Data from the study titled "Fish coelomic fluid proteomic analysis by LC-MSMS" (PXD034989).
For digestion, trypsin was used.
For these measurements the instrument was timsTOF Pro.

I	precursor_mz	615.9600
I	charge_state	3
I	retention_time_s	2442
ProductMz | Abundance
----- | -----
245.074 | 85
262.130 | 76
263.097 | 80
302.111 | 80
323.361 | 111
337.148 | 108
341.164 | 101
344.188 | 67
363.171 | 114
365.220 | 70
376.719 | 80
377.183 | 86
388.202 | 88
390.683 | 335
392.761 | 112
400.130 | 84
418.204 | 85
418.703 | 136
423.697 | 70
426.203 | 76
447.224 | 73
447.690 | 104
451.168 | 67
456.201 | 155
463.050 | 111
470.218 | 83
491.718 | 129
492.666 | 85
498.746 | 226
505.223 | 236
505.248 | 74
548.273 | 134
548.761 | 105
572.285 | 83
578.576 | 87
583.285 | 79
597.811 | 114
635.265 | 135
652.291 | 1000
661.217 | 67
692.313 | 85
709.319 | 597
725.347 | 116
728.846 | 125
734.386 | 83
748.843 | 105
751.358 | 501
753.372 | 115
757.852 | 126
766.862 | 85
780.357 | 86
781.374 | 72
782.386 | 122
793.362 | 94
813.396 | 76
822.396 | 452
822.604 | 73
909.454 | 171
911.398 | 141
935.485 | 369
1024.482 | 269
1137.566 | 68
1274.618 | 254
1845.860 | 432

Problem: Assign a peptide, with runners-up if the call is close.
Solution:
- ADKEQHAMLAVFDENK (almost certain)

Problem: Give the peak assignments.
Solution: 245.074 = internal DE | 390.683 = b7++ | 426.203 = b4-H2O | 447.690 = b8-NH3++ | 456.201 = b8++ | 505.223 = y4 | 548.273 = b10++ | 635.265 = y5-NH3 | 652.291 = y5 | 709.319 = b6 | 728.846 = b13++ | 751.358 = y6 | 757.852 = y13-NH3++ | 780.357 = b7 | 793.362 = b14++ | 822.396 = y7 | 911.398 = b8 | 935.485 = y8 | 1024.482 = b9 | 1137.566 = y10 | 1274.618 = y11 | 1845.860 = prec

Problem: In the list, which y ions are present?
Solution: y4, y5, y6, y7, y8, y10 and y11.

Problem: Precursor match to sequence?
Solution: The error is -7.9 ppm relative to the theoretical m/z of 615.9648.